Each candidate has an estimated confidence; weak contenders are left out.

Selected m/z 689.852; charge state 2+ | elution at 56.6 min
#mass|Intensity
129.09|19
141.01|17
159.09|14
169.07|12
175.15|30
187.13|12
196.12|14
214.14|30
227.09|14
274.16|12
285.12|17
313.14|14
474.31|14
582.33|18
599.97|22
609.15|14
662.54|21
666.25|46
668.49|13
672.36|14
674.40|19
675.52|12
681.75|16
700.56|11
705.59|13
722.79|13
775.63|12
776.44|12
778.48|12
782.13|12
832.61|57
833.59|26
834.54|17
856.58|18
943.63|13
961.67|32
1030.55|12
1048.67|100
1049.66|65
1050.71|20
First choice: GSSVSEGTSIWLR - almost certain
Modified residues: none; Formula: C59H95N17O21; Bonds covered: 7 of 12; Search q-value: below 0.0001; From protein: CLU central domain-containing protein (TGME49_298010, S8FEI7); Location: 454-466; Protein's organism: Toxoplasma gondii; Precursor neutral mass: 1377.689 Da; Order taken from the database: G1-V4, S9-I10, W11-L12
Assigned peaks:
  159.09 imm W
  175.15 y1
  214.14 b3-H2O
  313.14 b4-H2O
  474.31 y3
  674.40 y5
  681.75 p-NH3++
  775.63 y6
  832.61 y7
  833.59 y7 iso1
  943.63 y8-H2O
  961.67 y8
  1030.55 y9-H2O
  1048.67 y9
  1049.66 y9 iso1

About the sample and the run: Organism: Toxoplasma gondii. Proteins were proteolysed with trypsin. The mass spectrometer was Orbitrap Eclipse. Expect fragment mass errors of up to 0.5 m/z.